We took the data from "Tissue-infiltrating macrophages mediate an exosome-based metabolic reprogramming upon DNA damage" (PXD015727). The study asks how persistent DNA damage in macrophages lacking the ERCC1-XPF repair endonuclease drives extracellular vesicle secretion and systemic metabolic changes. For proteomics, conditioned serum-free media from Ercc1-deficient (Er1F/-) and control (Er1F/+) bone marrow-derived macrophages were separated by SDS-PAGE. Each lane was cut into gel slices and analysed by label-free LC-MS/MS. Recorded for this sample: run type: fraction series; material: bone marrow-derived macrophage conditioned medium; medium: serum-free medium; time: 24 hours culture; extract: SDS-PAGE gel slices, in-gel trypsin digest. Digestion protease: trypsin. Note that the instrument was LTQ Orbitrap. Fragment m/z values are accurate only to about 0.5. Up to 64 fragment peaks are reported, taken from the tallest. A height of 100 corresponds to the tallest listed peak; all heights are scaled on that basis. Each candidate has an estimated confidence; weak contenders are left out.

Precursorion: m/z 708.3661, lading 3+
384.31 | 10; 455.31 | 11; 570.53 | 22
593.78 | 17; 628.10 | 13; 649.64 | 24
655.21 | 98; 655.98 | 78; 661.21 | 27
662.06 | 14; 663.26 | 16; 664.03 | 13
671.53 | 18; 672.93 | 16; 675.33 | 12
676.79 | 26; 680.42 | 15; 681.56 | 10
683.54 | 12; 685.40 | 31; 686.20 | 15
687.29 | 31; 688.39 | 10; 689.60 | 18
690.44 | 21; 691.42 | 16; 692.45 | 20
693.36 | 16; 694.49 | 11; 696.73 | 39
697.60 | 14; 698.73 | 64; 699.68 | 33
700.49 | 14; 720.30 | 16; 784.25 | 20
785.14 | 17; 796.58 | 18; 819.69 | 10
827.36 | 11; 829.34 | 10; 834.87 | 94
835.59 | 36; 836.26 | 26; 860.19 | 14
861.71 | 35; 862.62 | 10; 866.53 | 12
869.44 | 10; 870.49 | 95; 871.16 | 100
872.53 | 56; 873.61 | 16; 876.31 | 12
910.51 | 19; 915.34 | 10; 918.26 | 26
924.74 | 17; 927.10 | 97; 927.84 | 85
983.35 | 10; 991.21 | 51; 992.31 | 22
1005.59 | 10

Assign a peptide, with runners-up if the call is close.
AAQLATEIADIKSKYDEEK
Estimated confidence: 99%

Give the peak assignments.
* 570.53 = y9(2+)
* 628.10 = y10(2+) +D
* 663.26 = y11(2+) +A
* 834.87 = y14(2+) +TEI
* 870.49 = y15(2+) +A
* 927.10 = y16(2+) +L
* 991.21 = y17(2+) +Q
* 384.31 = b4
* 455.31 = b5 +A
* 685.40 = b7 +TE
* 869.44 = b9 +IA
* 860.19 = b16(2+)
* 924.74 = b17(2+) +E
* 686.20 = b7 iso1

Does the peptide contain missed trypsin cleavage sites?
2 altogether: after K12 and K14.